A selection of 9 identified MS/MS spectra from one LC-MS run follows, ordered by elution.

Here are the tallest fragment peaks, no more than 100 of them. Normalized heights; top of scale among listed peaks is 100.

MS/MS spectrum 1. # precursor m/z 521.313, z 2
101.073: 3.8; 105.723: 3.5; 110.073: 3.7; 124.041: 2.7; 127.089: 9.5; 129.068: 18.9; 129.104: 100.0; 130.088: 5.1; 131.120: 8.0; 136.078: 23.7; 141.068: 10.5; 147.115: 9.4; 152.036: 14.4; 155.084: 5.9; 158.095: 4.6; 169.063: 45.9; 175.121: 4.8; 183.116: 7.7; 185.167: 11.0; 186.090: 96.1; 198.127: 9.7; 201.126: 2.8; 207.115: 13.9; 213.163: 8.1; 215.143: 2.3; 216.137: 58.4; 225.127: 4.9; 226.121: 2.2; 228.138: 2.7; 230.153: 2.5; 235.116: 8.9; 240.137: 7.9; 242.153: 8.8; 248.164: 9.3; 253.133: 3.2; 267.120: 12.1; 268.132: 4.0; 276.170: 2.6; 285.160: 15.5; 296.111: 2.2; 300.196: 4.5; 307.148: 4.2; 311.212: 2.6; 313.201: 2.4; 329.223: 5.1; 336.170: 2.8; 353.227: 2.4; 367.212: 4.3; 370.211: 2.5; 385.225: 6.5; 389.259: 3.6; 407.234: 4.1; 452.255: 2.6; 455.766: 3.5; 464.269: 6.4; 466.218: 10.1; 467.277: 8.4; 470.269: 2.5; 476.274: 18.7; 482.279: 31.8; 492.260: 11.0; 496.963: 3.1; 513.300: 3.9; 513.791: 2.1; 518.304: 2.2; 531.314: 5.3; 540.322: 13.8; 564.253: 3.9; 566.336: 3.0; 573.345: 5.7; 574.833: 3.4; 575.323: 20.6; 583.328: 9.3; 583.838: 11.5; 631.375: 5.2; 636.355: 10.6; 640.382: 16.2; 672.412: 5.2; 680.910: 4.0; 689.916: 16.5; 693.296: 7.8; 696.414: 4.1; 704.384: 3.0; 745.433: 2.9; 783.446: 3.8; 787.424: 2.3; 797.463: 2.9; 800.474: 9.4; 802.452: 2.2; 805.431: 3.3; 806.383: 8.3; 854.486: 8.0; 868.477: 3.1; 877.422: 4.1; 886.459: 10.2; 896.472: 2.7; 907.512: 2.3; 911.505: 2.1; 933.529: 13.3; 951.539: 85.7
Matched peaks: 147.115: y1 +K, 573.345: y6, 672.412: y7 +V, 800.474: y8 +Q, 242.153: b2 +LQ, 370.211: b3 +Q, 540.322: b5 +VA, 129.104: y1-H2O, 130.088: y1-NH3, 300.196: y3-NH3, 783.446: y8-NH3, 911.505: y9-NH3, 225.127: b2-NH3, 452.255: b4-NH3, 636.355: b6-H2O, 101.073: immonium Q
Interpretation: LQQVANAAVK - highly likely
Modified residues: none; Calculated mass: 1040.5978 Da; Matched intensity: 19%; Precursor neutral mass: 1040.611 Da
Likely co-fragmented peptide: GQVLSKPGTITPHTK (3+, m/z 521.97): 186.090: b2, 248.164: y2, 285.160: b3, 385.225: y3, 482.279: y4, 583.328: y5, 696.414: y6, 797.463: y7, 854.486: y8, 951.539: y9

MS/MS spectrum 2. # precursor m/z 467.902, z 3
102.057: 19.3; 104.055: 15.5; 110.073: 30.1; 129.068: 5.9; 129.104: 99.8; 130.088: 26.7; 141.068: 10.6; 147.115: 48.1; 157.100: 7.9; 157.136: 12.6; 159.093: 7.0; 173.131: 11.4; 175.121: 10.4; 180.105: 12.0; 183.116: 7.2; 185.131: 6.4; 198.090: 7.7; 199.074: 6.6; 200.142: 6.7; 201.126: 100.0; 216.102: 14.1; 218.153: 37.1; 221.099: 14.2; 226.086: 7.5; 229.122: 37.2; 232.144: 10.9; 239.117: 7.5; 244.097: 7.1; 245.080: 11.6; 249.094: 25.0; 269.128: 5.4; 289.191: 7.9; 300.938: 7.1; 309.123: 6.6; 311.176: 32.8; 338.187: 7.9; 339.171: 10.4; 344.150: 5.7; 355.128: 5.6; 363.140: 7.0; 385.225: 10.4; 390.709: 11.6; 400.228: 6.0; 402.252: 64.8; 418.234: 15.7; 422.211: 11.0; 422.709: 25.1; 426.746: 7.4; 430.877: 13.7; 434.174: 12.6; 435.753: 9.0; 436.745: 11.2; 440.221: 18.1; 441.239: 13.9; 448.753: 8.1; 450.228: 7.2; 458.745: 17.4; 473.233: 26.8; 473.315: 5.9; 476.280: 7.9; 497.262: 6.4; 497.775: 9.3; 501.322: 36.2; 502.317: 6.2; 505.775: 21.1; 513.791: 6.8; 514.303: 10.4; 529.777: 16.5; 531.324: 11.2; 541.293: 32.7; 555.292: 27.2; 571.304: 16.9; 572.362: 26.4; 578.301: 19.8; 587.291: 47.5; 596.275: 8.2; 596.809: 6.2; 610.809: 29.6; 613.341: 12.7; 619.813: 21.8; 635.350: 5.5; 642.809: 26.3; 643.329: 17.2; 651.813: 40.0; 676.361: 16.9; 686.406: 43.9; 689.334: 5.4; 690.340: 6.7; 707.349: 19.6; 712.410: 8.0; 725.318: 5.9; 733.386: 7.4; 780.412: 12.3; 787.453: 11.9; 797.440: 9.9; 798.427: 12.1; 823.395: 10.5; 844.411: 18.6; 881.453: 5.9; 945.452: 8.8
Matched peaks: 147.115: y1 +K, 218.153: y2 +A, 578.301: y6, 707.349: y7 +E, 844.411: y8 +H, 422.709: y8++, 945.452: y9 +T, 473.233: y9++, 529.777: y10++ +L, 587.291: y11++ +D, 651.813: y12++ +E, 229.122: b2 +VE, 344.150: b3 +D, 129.104: y1-H2O, 130.088: y1-NH3, 200.142: y2-H2O, 514.303: y6-CH4SO, 689.334: y7-H2O, 780.412: y8-CH4SO, 390.709: y8-CH4SO++, 497.775: y10-CH4SO++, 555.292: y11-CH4SO++, 619.813: y12-CH4SO++, 642.809: y12-H2O++, 339.171: b6-H2O++, 201.126: a2, 102.057: immonium E, 104.055: immonium M, 110.073: immonium H
Interpretation: VEDLTHEGM[+15.9949]GVAK - almost certain
Modified residues: oxidation on M9; Calculated mass: 1400.6606 Da; Matched intensity: 46%; Precursor neutral mass: 1400.684 Da
Likely co-fragmented peptide: M[+15.9949]TNAVGLGR (2+, m/z 467.75): 175.121: y1, 232.144: y2, 249.094: b2, 363.140: b3, 402.252: y4, 434.174: b4, 501.322: y5, 572.362: y6, 686.406: y7, 787.453: y8

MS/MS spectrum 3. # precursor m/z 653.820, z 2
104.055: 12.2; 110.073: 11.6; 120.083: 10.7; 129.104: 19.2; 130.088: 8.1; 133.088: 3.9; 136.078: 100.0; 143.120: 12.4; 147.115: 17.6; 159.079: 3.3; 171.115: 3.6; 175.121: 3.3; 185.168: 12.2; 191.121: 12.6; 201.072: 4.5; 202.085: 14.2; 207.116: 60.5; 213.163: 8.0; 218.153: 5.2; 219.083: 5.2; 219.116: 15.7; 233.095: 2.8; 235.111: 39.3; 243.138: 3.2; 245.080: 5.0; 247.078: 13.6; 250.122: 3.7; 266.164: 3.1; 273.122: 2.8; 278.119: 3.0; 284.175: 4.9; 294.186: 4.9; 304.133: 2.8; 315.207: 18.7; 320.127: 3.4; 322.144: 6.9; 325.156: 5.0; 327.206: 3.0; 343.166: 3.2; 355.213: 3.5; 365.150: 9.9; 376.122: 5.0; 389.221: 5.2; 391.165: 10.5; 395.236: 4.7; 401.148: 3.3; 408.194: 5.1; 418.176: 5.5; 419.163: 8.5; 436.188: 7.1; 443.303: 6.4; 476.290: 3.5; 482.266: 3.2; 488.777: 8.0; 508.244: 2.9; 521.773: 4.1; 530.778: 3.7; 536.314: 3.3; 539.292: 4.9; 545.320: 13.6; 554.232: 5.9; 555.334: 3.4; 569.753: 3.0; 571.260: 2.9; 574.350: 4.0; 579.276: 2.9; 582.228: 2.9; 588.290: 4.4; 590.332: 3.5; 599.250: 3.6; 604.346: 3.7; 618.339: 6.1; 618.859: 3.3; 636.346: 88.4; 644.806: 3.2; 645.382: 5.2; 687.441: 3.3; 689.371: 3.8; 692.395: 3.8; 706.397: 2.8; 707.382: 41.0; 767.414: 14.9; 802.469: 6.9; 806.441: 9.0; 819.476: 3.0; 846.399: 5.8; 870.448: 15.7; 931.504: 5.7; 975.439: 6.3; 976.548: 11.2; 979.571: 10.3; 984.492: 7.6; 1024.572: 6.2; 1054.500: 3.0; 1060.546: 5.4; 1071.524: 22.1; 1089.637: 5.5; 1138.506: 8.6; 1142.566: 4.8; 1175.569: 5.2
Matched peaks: 147.115: y1 +K, 218.153: y2 +A, 315.207: y3 +P, 443.303: y4 +K, 574.350: y5 +M, 931.504: y8 +EDL, 1060.546: y9 +E, 530.778: y9++, 1175.569: y10 +D, 588.290: y10++, 247.078: b2 +MD, 376.122: b3 +E, 129.104: y1-H2O, 130.088: y1-NH3, 521.773: y9-H2O++, 219.083: a2, 644.806: precursor-H2O++, 104.055: immonium M
Interpretation: MDEEDLMKPAK - highly likely
Modified residues: none; Calculated mass: 1305.5945 Da; Matched intensity: 15%; Precursor neutral mass: 1305.625 Da
Likely co-fragmented peptide: YASNYAPGSTFK (2+, m/z 653.31): 235.111: b2, 294.186: y2, 322.144: b3, 395.236: y3, 436.188: b4, 482.266: y4, 539.292: y5, 599.250: b5, 636.346: y6, 707.382: y7, 870.448: y8, 984.492: y9, 1071.524: y10, 1142.566: y11

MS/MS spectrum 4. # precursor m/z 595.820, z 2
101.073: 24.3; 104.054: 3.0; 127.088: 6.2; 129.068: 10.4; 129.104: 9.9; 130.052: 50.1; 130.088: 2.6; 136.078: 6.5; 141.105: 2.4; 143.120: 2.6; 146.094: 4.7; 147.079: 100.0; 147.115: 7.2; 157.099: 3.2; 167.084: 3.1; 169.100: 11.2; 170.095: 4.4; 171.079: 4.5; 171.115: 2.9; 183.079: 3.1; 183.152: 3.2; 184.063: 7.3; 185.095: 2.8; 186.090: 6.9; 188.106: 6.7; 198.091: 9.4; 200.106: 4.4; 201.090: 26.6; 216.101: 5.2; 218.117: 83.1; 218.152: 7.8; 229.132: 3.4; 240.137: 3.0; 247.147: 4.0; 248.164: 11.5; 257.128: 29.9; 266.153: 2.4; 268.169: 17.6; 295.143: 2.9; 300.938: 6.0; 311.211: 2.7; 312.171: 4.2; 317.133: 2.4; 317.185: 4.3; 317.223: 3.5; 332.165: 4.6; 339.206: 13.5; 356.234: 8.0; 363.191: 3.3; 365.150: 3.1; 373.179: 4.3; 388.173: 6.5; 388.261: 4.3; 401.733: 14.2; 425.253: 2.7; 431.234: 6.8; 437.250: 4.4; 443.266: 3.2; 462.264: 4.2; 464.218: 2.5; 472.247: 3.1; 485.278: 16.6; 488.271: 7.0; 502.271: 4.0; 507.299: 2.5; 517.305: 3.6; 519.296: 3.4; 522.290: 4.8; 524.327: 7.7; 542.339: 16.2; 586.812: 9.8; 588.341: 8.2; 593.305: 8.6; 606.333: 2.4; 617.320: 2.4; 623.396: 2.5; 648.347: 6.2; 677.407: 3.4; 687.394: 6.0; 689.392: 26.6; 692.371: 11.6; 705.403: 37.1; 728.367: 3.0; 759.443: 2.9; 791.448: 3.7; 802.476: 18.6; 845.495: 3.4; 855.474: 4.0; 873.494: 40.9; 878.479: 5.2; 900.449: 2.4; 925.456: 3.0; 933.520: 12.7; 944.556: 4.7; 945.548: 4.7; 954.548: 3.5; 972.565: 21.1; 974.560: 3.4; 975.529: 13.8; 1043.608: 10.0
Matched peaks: 147.115: y1 +K, 248.164: y2 +T, 363.191: y3 +D, 462.264: y4 +V, 593.305: y5 +M, 692.371: y6 +V, 791.448: y7 +V, 878.479: y8 +S, 975.529: y9 +P, 488.271: y9++, 216.101: b2 +QS, 129.104: y1-H2O, 130.088: y1-NH3, 431.234: y8-NH3++, 198.091: b2-H2O, 295.143: b3-H2O, 925.456: b9-H2O, 101.073: a1, 188.106: a2, 586.812: precursor-H2O++, 104.054: immonium M
Interpretation: QSPSVVMVDTK - highly likely
Modified residues: none; Calculated mass: 1189.6013 Da; Matched intensity: 17%; Precursor neutral mass: 1189.625 Da
Likely co-fragmented peptide: KQVSVYPAVAQ (2+, m/z 595.34): 147.079: y1, 218.117: y2, 317.185: y3, 356.234: b3, 443.266: b4, 485.278: y5, 542.339: b5, 648.347: y6, 705.403: b6, 873.494: b8, 933.520: y9, 972.565: b9, 1043.608: b10

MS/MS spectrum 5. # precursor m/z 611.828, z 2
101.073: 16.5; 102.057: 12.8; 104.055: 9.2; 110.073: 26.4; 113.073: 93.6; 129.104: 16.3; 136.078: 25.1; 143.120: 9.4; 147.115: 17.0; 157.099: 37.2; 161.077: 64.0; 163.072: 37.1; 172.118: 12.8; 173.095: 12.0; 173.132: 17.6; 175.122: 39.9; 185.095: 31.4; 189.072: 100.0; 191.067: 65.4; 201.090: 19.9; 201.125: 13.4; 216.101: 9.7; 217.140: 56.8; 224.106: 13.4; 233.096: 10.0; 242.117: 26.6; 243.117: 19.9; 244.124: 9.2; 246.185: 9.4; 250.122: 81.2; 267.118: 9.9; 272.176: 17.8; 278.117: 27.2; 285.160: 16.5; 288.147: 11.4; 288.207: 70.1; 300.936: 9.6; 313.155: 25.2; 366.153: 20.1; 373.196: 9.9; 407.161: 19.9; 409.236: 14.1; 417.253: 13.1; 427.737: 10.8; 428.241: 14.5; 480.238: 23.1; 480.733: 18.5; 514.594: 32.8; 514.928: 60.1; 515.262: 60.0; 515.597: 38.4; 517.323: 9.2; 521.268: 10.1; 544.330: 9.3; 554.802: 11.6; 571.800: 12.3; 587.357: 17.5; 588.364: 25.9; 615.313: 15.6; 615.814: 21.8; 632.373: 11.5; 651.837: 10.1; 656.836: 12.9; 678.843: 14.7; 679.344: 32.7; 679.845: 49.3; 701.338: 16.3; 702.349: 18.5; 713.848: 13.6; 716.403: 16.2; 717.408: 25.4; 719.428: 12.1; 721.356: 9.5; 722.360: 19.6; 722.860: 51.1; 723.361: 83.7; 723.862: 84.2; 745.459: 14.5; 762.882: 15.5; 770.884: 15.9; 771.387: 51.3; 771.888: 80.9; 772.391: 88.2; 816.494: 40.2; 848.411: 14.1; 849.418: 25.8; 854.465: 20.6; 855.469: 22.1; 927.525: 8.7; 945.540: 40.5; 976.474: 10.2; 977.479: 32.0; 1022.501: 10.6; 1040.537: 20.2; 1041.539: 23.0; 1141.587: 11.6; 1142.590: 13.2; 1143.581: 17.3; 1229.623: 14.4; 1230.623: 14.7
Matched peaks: 147.115: y1 +K, 632.373: y5, 745.459: y6 +L, 816.494: y7 +A, 945.540: y8 +E, 554.802: y9++ +Y, 278.117: b2 +NY, 407.161: b3 +E, 129.104: y1-H2O, 927.525: y8-H2O, 250.122: a2, 102.057: immonium E, 136.078: immonium Y
Interpretation: NYEALEDKLK - highly likely
Modified residues: none; Calculated mass: 1221.6241 Da; Matched intensity: 12%; Precursor neutral mass: 1221.641 Da
Likely co-fragmented peptide: MIQFYEHPR (2+, m/z 610.81): 175.122: y1, 272.176: y2, 373.196: b3, 409.236: y3, 848.411: y6, 976.474: y7

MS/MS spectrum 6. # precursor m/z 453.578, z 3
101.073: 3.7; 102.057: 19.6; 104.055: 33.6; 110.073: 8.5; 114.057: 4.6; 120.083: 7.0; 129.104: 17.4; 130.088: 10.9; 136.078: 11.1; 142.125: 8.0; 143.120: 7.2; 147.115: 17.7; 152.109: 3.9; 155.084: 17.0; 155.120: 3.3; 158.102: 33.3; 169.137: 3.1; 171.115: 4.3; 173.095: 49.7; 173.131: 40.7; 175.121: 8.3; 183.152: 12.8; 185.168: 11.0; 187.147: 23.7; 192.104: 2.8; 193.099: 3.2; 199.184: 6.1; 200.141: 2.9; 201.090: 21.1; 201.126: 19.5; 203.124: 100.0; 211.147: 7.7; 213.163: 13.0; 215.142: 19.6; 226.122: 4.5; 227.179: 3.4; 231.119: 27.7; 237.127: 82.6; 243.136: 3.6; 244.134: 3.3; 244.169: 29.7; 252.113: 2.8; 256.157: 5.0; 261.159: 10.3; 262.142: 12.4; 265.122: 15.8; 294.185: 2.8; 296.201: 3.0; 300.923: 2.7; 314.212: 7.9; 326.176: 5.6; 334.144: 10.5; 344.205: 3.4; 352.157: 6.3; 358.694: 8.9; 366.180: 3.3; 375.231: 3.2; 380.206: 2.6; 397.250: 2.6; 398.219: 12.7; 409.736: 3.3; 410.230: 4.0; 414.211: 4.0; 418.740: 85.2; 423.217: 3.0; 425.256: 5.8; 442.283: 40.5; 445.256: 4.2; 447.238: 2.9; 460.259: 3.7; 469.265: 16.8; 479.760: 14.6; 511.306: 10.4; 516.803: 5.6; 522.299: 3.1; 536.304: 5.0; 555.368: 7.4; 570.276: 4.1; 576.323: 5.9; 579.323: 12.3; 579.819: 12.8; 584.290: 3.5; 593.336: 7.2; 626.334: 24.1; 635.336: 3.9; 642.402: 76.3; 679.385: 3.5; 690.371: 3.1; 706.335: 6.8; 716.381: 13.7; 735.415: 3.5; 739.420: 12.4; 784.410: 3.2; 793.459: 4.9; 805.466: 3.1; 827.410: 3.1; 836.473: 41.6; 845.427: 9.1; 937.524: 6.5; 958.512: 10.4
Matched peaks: 147.115: y1 +K, 262.142: y2 +D, 375.231: y3 +I, 522.299: y4 +F, 579.323: y5 +G, 716.381: y6 +H, 358.694: y6++, 845.427: y7 +E, 423.217: y7++, 958.512: y8 +L, 479.760: y8++, 536.304: y9++ +L, 579.819: y10++ +S, 201.090: b2 +AE, 129.104: y1-H2O, 130.088: y1-NH3, 244.134: y2-H2O, 827.410: y7-H2O, 414.211: y7-H2O++, 635.336: y11-H2O++, 173.095: a2, 102.057: immonium E, 110.073: immonium H, 120.083: immonium F
Interpretation: AESLLEHGFIDK - almost certain
Modified residues: none; Calculated mass: 1357.6878 Da; Matched intensity: 21%; Precursor neutral mass: 1357.712 Da

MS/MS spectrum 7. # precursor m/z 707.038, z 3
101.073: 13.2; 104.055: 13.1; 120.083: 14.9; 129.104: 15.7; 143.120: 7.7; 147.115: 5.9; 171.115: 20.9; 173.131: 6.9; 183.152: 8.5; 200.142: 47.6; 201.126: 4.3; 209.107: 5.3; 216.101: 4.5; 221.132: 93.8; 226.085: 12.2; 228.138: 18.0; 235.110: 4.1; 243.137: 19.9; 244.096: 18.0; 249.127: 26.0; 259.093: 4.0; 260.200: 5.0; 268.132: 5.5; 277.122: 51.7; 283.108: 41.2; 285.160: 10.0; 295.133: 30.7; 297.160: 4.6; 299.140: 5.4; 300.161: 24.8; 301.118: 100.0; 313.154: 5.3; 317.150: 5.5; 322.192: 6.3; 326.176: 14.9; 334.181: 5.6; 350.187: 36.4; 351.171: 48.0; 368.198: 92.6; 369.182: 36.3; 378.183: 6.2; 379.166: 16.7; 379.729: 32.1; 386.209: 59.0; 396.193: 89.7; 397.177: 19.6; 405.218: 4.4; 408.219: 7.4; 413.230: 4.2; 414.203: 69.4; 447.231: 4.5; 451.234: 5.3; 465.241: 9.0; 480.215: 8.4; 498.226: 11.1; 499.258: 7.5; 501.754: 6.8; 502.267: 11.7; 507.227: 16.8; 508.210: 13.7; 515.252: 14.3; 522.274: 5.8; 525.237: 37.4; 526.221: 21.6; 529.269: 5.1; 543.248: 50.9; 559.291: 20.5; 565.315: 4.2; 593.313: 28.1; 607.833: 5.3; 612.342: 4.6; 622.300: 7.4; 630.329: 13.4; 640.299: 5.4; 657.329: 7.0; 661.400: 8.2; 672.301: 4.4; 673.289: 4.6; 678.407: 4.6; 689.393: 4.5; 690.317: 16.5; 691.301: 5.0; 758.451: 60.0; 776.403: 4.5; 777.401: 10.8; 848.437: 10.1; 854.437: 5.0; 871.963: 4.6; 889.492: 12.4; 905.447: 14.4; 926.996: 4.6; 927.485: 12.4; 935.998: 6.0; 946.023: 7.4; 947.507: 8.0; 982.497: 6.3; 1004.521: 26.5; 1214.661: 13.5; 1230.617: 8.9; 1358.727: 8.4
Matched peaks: 147.115: y1 +K, 260.200: y2 +L, 661.400: y6, 758.451: y7 +P, 379.729: y7++, 889.492: y8 +M, 1004.521: y9 +D, 1214.661: y11 +PI, 607.833: y11++, 871.963: y16++, 935.998: y17++ +Q, 249.127: b2 +TF, 776.403: b7, 905.447: b8 +E, 501.754: b9++ +P, 1230.617: b11 +ID, 129.104: y1-H2O, 926.996: y17-H2O++, 927.485: y17-NH3++, 221.132: a2, 301.118: QDG internal, 326.176: VEP internal, 499.258: PTSNV internal, 612.342: PTSNVL internal, 101.073: immonium Q, 104.055: immonium M, 120.083: immonium F
Interpretation: TFQDGKVEPIDMPTSNVLK - almost certain
Modified residues: none; Calculated mass: 2118.0667 Da; Matched intensity: 30%; Precursor neutral mass: 2118.092 Da

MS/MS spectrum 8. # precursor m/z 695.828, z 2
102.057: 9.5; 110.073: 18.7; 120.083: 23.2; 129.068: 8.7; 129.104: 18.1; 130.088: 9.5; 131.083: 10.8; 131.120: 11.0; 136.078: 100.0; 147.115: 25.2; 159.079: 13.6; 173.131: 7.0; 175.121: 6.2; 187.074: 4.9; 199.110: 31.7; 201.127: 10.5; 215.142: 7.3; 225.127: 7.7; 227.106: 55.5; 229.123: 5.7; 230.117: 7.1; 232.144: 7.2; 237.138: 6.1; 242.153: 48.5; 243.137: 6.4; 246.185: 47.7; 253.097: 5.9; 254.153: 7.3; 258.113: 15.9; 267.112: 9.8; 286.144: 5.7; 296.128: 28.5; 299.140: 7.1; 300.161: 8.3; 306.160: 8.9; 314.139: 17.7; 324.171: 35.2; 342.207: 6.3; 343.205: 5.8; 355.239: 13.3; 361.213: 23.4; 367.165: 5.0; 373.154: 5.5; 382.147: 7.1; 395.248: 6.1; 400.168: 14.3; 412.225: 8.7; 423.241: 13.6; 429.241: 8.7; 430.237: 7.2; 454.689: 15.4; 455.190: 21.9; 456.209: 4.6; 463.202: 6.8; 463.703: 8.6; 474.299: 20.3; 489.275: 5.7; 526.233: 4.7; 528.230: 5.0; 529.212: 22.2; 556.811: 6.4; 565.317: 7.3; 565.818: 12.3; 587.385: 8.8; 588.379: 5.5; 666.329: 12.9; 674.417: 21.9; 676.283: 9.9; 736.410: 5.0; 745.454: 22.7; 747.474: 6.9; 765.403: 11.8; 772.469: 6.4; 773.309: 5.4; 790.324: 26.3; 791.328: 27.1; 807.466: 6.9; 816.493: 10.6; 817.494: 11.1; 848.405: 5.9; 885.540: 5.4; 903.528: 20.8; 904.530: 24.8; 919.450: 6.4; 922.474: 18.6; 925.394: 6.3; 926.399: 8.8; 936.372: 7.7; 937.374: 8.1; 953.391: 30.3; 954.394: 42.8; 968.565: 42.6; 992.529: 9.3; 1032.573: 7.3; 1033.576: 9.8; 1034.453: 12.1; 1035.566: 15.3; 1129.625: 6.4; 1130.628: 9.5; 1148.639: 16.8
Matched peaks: 175.121: y1 +R, 848.405: y6, 919.450: y7 +A, 129.068: b2 +AG, 258.113: b3 +E, 230.117: a3, 102.057: immonium E, 120.083: immonium F, 136.078: immonium Y
Interpretation: AGEVDATDYFFR - highly likely
Modified residues: none; Calculated mass: 1389.6201 Da; Matched intensity: 13%; Precursor neutral mass: 1389.641 Da
Likely co-fragmented peptide: FDHEFNYPESAASIIDVK (3+, m/z 694.67): 147.115: y1, 246.185: y2, 361.213: y3, 400.168: b3, 474.299: y4, 529.212: b4, 587.385: y5, 674.417: y6, 676.283: b5, 745.454: y7, 790.324: b6, 816.493: y8, 903.528: y9, 953.391: b7, 1032.573: y10, 1129.625: y11

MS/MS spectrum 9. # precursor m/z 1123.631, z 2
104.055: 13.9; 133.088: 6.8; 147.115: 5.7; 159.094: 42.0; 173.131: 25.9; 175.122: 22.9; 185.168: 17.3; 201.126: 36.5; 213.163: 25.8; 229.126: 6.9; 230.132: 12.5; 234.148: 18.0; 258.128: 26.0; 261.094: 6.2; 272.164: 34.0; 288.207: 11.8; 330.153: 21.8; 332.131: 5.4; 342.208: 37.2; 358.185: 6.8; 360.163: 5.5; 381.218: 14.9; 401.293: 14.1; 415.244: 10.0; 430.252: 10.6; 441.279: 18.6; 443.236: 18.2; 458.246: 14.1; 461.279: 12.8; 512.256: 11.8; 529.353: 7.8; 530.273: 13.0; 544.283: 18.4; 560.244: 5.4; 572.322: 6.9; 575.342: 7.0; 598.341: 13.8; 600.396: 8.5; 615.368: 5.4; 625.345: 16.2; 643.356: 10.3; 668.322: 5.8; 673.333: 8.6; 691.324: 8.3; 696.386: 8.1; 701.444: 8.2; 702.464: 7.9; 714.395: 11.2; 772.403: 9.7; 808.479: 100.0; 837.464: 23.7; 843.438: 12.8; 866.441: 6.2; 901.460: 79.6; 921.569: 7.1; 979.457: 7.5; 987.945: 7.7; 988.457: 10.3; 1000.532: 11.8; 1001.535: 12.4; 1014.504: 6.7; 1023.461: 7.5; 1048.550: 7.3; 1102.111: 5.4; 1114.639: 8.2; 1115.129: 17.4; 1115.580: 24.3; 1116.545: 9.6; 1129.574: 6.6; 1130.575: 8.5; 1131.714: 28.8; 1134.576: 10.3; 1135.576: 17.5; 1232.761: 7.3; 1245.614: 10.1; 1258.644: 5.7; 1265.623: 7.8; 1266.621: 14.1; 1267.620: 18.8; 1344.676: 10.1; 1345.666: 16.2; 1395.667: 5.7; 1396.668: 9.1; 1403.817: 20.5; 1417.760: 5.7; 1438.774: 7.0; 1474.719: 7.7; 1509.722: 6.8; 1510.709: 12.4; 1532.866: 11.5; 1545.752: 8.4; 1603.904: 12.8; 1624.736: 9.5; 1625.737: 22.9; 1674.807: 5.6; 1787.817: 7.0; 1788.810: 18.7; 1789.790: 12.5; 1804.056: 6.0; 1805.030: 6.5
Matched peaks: 147.115: y1 +K, 234.148: y2 +S, 461.279: y4 +NL, 598.341: y5 +H, 808.479: y7 +PL, 921.569: y8 +I, 1131.714: y10 +PL, 1232.761: y11 +T, 1403.817: y13 +GN, 1532.866: y14 +E, 1603.904: y15 +A, 330.153: b3 +TPM, 443.236: b4 +I, 530.273: b5 +S, 643.356: b6 +L, 714.395: b7 +A, 843.438: b8 +E, 1014.504: b10 +GN, 1438.774: b14, 512.256: b5-H2O, 625.345: b6-H2O, 696.386: b7-H2O, 415.244: a4, 1115.129: precursor-NH3++, 272.164: SLA internal, 575.342: PLHNL internal, 104.055: immonium M
Interpretation: TPMISLAEGNTPLIPLHNLSK - almost certain
Modified residues: none; Calculated mass: 2245.2140 Da; Matched intensity: 32%; Precursor neutral mass: 2245.247 Da

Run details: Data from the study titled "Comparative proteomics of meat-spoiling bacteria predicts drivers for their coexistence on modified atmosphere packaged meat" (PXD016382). Experimental condition: material: bacterial cells; medium: meat simulation medium; time: exponential growth phase. Proteins were digested with trypsin. Peptides were fragmented with HCD and the spectra were recorded on Q Exactive HF-X.